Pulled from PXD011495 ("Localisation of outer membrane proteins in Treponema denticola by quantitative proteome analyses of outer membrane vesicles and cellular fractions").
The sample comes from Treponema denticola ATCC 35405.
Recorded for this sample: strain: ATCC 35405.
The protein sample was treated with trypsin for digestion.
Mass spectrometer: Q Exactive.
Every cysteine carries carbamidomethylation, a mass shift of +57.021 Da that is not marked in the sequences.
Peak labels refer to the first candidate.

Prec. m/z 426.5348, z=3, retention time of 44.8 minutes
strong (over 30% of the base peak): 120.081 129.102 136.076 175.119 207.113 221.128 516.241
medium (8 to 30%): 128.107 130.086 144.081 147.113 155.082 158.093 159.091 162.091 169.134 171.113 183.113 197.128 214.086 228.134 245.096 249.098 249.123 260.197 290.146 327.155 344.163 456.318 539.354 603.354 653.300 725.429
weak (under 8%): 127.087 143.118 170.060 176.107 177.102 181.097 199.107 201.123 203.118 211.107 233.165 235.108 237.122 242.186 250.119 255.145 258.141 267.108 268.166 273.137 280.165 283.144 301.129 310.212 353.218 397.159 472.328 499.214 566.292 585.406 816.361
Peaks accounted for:
175.119  y1 +R
290.146  y2 +D
516.241  y4 +PE
653.300  y5 +H
327.155  y5++
816.361  y6 +Y
235.108  b2 +SF
158.093  y1-NH3
499.214  y4-NH3
207.113  a2
120.081  Imm-F
136.076  Imm-Y
Shortlist: {"SFLNYHPEDR": "high"}
Molecular formula: C57H80N16O18; Error: -0.8 ppm; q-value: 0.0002; From protein: Uncharacterized protein (TDE_1425, Q73MT2); Neutral mass: 1276.583 Da